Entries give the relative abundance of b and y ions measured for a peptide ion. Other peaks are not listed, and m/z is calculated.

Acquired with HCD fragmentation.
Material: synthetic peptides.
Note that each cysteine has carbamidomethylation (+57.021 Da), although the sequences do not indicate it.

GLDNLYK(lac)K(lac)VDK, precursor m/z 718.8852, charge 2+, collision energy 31
147.1128	100	y1
171.1128	96	b2
262.1397	62	y2
286.1397	55	b3
361.2082	43	y3
400.1827	20	b4
513.2667	55	b5
519.2975	6	y7²⁺
561.3243	52	y4
576.3190	1	y8²⁺
676.3301	4	b6
761.4404	54	y5
924.5037	97	y6
1037.5878	24	y7
1151.6306	15	y8
1266.6576	26	y9

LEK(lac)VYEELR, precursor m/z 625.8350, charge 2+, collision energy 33
175.1190	12	y1
243.1339	15	b2
288.2030	23	y2
404.7136	1	y6²⁺
417.2456	12	y3
443.2500	39	b3
504.7717	5	y7²⁺
542.3184	3	b4
546.2882	18	y4
569.2930	1	y8²⁺
709.3515	100	y5
808.4199	82	y6
834.4244	1	b6
1008.5360	67	y7
1137.5786	15	y8

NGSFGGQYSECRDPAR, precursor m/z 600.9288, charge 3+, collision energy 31
172.0717	42	b2
175.1190	57	y1
259.1037	17	b3
343.2088	100	y3
387.6874	4	y6²⁺
495.7247	5	y8²⁺
577.2564	5	y9²⁺
641.2856	7	y10²⁺
648.2736	2	b7
669.7964	30	y11²⁺
698.3071	83	y12²⁺
771.8413	59	y13²⁺
815.3574	18	y14²⁺
843.8681	11	y15²⁺
1187.4423	1	b11

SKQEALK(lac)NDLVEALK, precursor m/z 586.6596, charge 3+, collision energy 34
147.1128	37	y1
216.1343	25	b2
237.1214	2	b4²⁺
260.1969	26	y2
272.6399	3	b5²⁺
329.1819	3	b6²⁺
331.2340	43	y3
344.1928	17	b3
429.2400	4	b7²⁺
460.2766	60	y4
473.2354	17	b4
543.7749	6	b9²⁺
544.2725	45	b5
551.3112	8	y9²⁺
559.3450	92	y5
607.8531	3	y10²⁺
657.3566	61	b6
672.4291	50	y6
787.4560	54	y7
857.4727	14	b7
901.4989	100	y8
971.5156	2	b8
1086.5426	17	b9
1101.6150	20	y9
1199.6266	2	b10
1214.6991	2	y10

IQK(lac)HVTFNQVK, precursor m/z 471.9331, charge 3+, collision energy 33
147.1128	45	y1
242.1499	14	b2
246.1812	24	y2
290.1661	13	b4²⁺
374.2398	9	y3
390.2242	4	b6²⁺
442.2660	15	b3
486.7667	38	y8²⁺
488.2827	31	y4
520.7798	5	b8²⁺
579.3250	24	b4
584.8091	3	b9²⁺
586.8248	34	y9²⁺
634.3433	3	b10²⁺
635.3511	46	y5
650.8541	9	y10²⁺
678.3933	7	b5
736.3988	100	y6
779.4410	5	b6
835.4672	53	y7
926.5094	4	b7
972.5261	45	y8
1040.5524	5	b8

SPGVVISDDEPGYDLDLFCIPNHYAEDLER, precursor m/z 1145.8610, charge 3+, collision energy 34
175.1190	9	y1
185.0921	9	b2
242.1135	37	b3
304.1616	2	y2
341.1819	32	b4
417.2456	19	y3
440.2504	28	b5
516.7409	3	y8²⁺
532.2725	8	y4
553.3344	10	b6
573.7623	1	y9²⁺
622.2888	6	y10²⁺
640.3665	2	b7
678.8307	2	y11²⁺
732.3522	14	y6
755.3934	1	b8
758.8461	2	y12²⁺
832.3803	1	y13²⁺
870.4203	2	b9
888.9223	3	y14²⁺
895.4156	16	y7
946.4358	1	y15²⁺
999.4630	11	b10
1002.9778	3	y16²⁺
1032.4745	11	y8
1060.4913	2	y17²⁺
1142.0229	1	y18²⁺
1146.5175	6	y9
1153.5371	2	b12
1170.5337	1	y19²⁺
1219.0601	14	y20²⁺
1243.5702	100	y10
1283.5814	1	y21²⁺
1316.6005	2	b13
1341.0948	1	y22²⁺
1356.6543	13	y11
1398.6083	1	y23²⁺
1431.6274	2	b14
1442.1244	4	y24²⁺
1498.6664	2	y25²⁺
1516.6849	16	y12
1544.7115	1	b15
1548.2006	1	y26²⁺
1659.7384	2	b16
1663.7533	10	y13
1776.8374	5	y14
1891.8644	3	y15

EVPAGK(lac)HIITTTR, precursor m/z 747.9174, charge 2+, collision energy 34
175.1190	11	y1
229.1183	6	b2
276.1666	2	y2
326.1711	1	b3
377.2143	4	y3
421.2481	5	y7²⁺
478.2620	12	y4
521.3062	4	y8²⁺
549.8170	12	y9²⁺
585.3355	8	y10²⁺
591.3461	25	y5
633.8619	100	y11²⁺
654.3457	9	b6
683.3961	3	y12²⁺
704.4301	18	y6
791.4046	1	b7
841.4890	35	y7
904.4887	2	b8
1041.6051	4	y8
1098.6266	17	y9
1169.6637	10	y10
1266.7164	27	y11